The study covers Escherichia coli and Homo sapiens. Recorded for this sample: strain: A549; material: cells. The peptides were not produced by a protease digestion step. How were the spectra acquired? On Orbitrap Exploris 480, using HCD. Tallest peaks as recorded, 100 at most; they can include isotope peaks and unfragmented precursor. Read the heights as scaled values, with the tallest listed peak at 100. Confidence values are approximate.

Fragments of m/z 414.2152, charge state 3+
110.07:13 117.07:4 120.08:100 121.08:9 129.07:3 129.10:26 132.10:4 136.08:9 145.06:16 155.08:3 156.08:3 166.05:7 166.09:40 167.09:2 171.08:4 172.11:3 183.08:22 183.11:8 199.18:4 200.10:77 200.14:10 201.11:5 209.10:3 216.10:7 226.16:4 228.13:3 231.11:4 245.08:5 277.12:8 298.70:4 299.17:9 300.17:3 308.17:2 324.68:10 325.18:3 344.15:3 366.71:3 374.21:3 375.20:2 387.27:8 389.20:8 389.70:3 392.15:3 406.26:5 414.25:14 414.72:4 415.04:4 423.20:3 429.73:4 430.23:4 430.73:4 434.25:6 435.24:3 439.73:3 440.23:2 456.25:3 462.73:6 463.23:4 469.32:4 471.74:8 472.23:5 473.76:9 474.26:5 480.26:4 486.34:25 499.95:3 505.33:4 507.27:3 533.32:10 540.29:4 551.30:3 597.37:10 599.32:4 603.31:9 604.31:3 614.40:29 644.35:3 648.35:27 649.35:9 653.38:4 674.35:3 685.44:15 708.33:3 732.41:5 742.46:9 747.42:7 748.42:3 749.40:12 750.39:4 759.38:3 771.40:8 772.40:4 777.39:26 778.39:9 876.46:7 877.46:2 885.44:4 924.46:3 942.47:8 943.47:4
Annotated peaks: immonium H at 110.07, immonium F at 120.08, immonium F 13C at 121.08, y1 at 166.09, y1 13C at 167.09, a2 at 172.11, b2-NH3 at 183.08, b2 at 200.10, int(KA) at 200.14, b2 13C at 201.11, int(AH) at 209.10, int(PK) at 226.16, int(QV) at 228.13, int(DE) at 245.08, y2-H2O at 277.12, b3 at 299.17, int(AHV) at 308.17, b7 2+ at 366.71, y3-H2O at 392.15, int(PKAH) at 434.25, y8-H2O 2+ at 462.73, y8-H2O 2+ 13C at 463.23, y8 2+ at 471.74, b9 2+ at 473.76, b9 2+ 13C at 474.26, int(PKAHV) at 533.32, int(PKAHVD) at 648.35, int(PKAHVD) 13C at 649.35, b7 at 732.41, y8-H2O at 924.46, y8 at 942.47, y8 13C at 943.47
Putative peptide: AQVPKAHVDEF
Estimated confidence: firm
Formula: C56H85N15O17 | Precursor error: -0.8 ppm | Share of listed intensity explained: 49% | Bond coverage: 5 of 10 | From protein: UTP--glucose-1-phosphate uridylyltransferase (UGP2, Q16851)